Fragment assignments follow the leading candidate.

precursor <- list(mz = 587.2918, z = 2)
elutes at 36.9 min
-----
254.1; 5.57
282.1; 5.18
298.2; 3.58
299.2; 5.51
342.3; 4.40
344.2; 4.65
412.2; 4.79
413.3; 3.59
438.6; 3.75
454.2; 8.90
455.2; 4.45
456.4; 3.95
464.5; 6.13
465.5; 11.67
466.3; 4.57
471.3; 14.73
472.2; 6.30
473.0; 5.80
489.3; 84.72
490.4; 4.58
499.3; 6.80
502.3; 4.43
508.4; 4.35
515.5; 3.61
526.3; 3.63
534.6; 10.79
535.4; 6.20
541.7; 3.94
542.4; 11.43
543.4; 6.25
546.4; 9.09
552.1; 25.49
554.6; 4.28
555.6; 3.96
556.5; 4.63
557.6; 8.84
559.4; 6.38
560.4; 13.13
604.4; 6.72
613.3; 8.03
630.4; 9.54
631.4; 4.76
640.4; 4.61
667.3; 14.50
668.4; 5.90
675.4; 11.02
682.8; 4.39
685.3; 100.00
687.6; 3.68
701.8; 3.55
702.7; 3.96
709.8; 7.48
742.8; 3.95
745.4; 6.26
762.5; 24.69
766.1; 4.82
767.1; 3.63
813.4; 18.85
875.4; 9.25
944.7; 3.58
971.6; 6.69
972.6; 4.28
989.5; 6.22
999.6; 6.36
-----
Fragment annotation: 685.3 = b6, 489.3 = y3, 762.5 = y6, 813.4 = b7, 471.3 = y3-H2O or a4, 667.3 = b6-H2O, 542.4 = a5, 675.4 = y5, 875.4 = y7, 499.3 = b4, 604.4 = y4, 999.6 = b8, 745.4 = y6-NH3, 989.5 = y8, 299.2 = b2, 282.1 = b2-NH3, 412.2 = b3, 344.2 = y2-NH3, 490.4 = y3+i
Candidate peptides: {"(fo)-RNLSADQWR": "85%"}
Mods: formylation on the N-terminus
Calculated monoisotopic mass: 1172.5687 Da
Precursor neutral mass: 1172.569 Da
Order not fixed by the main ion series: none

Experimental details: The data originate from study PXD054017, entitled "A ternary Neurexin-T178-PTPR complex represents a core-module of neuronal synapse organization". Species in the dataset: Mus musculus and Rattus norvegicus. The proteins underwent trypsin digestion. Low-resolution MS/MS; allow 0.5 m/z on fragment masses.